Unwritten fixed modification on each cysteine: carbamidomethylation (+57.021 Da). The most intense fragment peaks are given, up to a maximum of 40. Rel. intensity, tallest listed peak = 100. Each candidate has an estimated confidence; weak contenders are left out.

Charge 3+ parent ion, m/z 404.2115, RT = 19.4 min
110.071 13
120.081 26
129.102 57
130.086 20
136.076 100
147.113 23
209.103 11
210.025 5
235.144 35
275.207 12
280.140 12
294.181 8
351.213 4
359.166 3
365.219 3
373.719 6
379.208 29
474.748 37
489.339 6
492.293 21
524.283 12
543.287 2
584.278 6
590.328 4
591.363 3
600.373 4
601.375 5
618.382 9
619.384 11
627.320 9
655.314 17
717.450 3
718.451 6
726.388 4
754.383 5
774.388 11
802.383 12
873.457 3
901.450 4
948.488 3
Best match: YVSDRPQAFK - very strong
PTMs: none
Formula: C55H83N15O16
Theoretical neutral mass: 1209.6142 Da
Precursor error: -1.3 ppm
Explained intensity: 60%
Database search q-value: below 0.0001
Protein: Brefeldin A-inhibited guanine nucleotide-exchange protein 1 (ARFGEF1, Q9Y6D6)
Neutral mass: 1209.613 Da
Interpreted peaks: immonium Y 136.076; y1-H2O 129.102; y8++ 474.748; a2 235.144; immonium F 120.081; y1 147.113; y1-NH3 130.086; y9++ 524.283; y2 294.181; y6++ 373.719; y5 590.328; y8 948.488; int. SDR 359.166; y3 365.219

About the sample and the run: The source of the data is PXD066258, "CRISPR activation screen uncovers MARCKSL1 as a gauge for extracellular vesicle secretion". This one is from Homo sapiens. Proteins were digested with trypsin. Method used for fragmentation: HCD.